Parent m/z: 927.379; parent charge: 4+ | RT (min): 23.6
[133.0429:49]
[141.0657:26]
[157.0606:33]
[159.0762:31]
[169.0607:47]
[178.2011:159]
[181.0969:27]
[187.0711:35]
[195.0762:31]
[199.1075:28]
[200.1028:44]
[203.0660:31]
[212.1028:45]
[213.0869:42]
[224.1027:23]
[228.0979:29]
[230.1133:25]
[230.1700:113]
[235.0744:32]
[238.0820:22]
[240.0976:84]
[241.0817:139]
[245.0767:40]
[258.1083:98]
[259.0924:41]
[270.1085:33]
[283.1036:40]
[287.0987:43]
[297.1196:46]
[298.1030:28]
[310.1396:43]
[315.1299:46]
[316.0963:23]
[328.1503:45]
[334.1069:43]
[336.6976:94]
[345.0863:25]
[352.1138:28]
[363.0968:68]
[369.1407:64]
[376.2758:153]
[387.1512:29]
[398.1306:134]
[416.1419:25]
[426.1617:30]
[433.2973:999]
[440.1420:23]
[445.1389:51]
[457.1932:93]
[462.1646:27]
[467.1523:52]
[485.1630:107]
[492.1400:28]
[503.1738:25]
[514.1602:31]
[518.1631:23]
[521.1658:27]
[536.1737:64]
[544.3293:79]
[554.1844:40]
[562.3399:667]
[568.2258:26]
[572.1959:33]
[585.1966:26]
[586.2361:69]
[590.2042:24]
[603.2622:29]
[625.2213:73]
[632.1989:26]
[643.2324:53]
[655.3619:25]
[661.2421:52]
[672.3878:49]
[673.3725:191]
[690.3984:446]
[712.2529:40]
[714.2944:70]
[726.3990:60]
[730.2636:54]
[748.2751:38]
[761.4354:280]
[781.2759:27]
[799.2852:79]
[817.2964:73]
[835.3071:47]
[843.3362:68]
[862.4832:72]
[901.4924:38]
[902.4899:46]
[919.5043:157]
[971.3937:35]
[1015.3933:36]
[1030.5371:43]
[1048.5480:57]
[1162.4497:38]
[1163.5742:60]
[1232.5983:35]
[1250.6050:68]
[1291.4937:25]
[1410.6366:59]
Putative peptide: EGGGDSSASSPTEEEQEQGEM(+15.99)SAC(+57.02)SDEGTAQEGK(+229.16) (0.99)
PTMs: oxidation on M21, carbamidomethylation on C24 and a TMT 6/10/11-plex tag on K34; Formula: C139[13C]4H225N40[15N]O70S2; Bond coverage: 20 of 33; Protein match: MARCKS-related protein (Marcksl1, P28667); Observed mass: 3705.487 Da; Order taken from the database: E1-G2, G3-D5, P11-E13, E15-A23
Matched peaks: y1 = 376.28; y2 = 433.30; y3 = 562.34; y4 = 690.40; y5 = 761.44; y6 = 862.48; y7 = 919.50; y8 = 1048.55; y9 = 1163.57; y10 = 1250.61; y11 = 1410.64; b2 = 187.07; b5 = 416.14; b6 = 503.17; b7 = 590.20; b8 = 661.24; b9 = 748.28; b10 = 835.31; b13 = 1162.45; b14 = 1291.49; y3-H2O = 544.33; y4-H2O = 672.39; y4-NH3 = 673.37; y4-H2O++ = 336.70; y7-H2O = 901.49; y8-H2O = 1030.54; y10-H2O = 1232.60; b2-H2O = 169.06; b4-H2O = 283.10; b5-H2O = 398.13; b6-H2O = 485.16; b7-H2O = 572.20; b8-H2O = 643.23; b9-H2O = 730.26; b10-H2O = 817.30; b12-H2O = 1015.39; a2 = 159.08; internal PT-H2O = 181.10; internal PT = 199.11; internal AQ = 200.10; internal DS = 203.07; internal GTA-H2O = 212.10; internal GTA = 230.11; internal M(+15.99)S = 235.07; internal EQ-H2O = 240.10; internal EE-H2O = 241.08; internal DE = 245.08; internal EQ = 258.11; internal EE = 259.09; internal GGGD = 287.10; internal EQG-H2O = 297.12; internal PTE-H2O = 310.14; internal EQG = 315.13; internal GEM(+15.99)-H2O = 316.10; internal PTE = 328.15; internal GEM(+15.99) = 334.11; internal C(+57.02)SD-H2O = 345.09; internal C(+57.02)SD = 363.10; internal EEQ-H2O = 369.14; internal EEQ = 387.15; internal PTEE = 457.19; internal QGEM(+15.99) = 462.16; internal C(+57.02)SDE = 492.14; internal PTEEE = 586.24; internal PTEEEQ = 714.29; Imm-C(cam) = 133.04; cleaved tag = 230.17

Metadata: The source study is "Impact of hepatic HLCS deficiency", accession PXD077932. Biological source: Mus musculus. The sample: run type: fraction series; material: liver; genotype: Hlcs floxed; time: 24 h fasted; tmt mix: eGFP-injected control and iCre-injected Hlcs liver knockout; fraction: 2. The digestion used trypsin. Setup: Orbitrap Fusion Lumos, HCD.